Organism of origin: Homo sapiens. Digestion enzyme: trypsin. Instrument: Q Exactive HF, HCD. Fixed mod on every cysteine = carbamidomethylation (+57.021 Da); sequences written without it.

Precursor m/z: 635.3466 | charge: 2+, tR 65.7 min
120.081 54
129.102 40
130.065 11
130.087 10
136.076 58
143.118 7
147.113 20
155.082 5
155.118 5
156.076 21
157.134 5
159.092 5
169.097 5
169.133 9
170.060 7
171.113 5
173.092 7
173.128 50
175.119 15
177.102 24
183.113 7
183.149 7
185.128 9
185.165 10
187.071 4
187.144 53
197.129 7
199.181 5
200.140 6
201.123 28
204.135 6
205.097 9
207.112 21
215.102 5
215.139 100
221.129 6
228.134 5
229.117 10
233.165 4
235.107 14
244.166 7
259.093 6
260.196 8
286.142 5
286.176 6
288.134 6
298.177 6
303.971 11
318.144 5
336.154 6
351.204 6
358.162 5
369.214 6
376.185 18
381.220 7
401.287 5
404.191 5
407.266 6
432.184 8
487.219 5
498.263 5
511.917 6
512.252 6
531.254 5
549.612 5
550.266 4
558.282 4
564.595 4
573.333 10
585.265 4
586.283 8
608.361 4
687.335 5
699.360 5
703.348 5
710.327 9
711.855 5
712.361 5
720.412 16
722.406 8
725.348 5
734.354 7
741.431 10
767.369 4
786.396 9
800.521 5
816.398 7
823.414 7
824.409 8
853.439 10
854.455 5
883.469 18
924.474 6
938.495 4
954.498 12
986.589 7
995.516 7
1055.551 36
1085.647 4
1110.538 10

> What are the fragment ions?
  120.081 immonium F
  136.076 immonium Y
  175.119 y1
  187.144 a2
  197.129 b2-18
  215.139 b2
  286.142 internal GDL
  286.176 internal ITA
  298.177 b3-18
  318.144 internal TAY-18
  336.154 internal TAY
  369.214 b4-18
  401.287 y3
  573.333 y5
  883.469 y7
  954.498 y8
  1055.551 y9

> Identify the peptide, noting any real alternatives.
TITAYFGDLIR
Estimated probability: 99%